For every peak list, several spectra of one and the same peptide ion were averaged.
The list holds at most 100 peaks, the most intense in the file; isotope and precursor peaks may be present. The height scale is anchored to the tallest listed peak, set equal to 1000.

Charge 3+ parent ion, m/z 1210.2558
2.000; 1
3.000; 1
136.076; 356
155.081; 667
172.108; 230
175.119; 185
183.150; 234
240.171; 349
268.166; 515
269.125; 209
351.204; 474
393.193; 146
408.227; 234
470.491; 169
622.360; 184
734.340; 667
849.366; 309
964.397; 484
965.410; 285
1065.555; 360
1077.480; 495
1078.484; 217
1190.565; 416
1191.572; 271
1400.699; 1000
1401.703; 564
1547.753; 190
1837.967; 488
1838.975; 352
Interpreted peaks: 175.119 y1 +R, 393.193 y3 +MS, 734.340 y6 +GFH, 849.366 y7 +D, 964.397 y8 +D, 1077.480 y9 +I, 1190.565 y10 +L, 1400.699 y12 +PI, 1547.753 y13 +F, 408.227 b5-H2O, 622.360 b7-H2O, 155.081 internal-PG, 268.166 internal-PGI, 269.125 internal-PGN, 136.076 immonium Y, 965.410 y8 iso1, 1078.484 y9 iso1, 1191.572 y10 iso1, 1401.703 y12 iso1
Ranked matches:
1) GTPGITIFPGNINANSNYSYFPILIDDGFHMSR [90%]
Modifications: none
Chemical formula: C165H242N42O49S
Theoretical neutral mass: 3627.7457 Da
Intensity explained: 74%

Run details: Species of origin: Escherichia coli. Which fragmentation method? HCD.